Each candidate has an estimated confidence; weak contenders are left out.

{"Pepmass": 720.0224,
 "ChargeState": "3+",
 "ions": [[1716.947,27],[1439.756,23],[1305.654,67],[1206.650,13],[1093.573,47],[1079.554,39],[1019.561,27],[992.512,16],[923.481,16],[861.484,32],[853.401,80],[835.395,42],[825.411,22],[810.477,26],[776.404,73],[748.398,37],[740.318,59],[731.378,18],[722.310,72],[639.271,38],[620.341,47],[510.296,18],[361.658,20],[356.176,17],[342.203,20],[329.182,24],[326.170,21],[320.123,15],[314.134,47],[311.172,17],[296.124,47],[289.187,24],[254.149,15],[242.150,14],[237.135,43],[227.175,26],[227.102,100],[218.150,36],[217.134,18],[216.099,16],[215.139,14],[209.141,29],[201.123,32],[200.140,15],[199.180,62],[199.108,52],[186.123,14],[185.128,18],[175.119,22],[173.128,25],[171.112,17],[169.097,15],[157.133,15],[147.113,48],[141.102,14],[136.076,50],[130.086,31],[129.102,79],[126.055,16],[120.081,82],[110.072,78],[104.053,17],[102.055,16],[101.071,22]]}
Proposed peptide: HVDTGETLPESMLQSMLAAK, 0.99
Molecular formula: C91H152N24O32S2 | Precursor mass error: +0.4 ppm | Explained intensity: 66% | Backbone bonds with an ion: 12 of 19 | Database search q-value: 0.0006 | Neutral mass: 2157.045 Da | Residues whose order the peaks leave open: H1-V2, D3-E6, P9-E10, S15-L17
Explained peaks: imm(Q) = 101.071, imm(E) = 102.055, imm(M) = 104.053, imm(H) = 110.072, y1-H2O = 129.102, y1-NH3 = 130.086, y1 = 147.113, int. LA-CO = 157.133, int. LA = 185.128, int. PE-CO = 199.108, y2-H2O = 200.140, y2-NH3 = 201.123, a2 = 209.141, int. TL = 215.139, int. QS = 216.099, y2 = 218.150, int. PE = 227.102, b2 = 237.135, int. LQ = 242.150, y3 = 289.187, int. PES-H2O = 296.124, int. LQS-H2O = 311.172, int. PES = 314.134, int. LQS = 329.182, b7-H2O++ = 361.658, y6 = 620.341, b6 = 639.271, b7-H2O = 722.310, y7-NH3 = 731.378, b7 = 740.318, y7 = 748.398, a8 = 825.411, b8-H2O = 835.395, b8 = 853.401, y8 = 861.484, y9 = 992.512, y10 = 1079.554, y12 = 1305.654

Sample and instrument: Digestion of the proteins employed trypsin. The instrument was Q Exactive. Note that fragments of known charge are reported as if singly charged.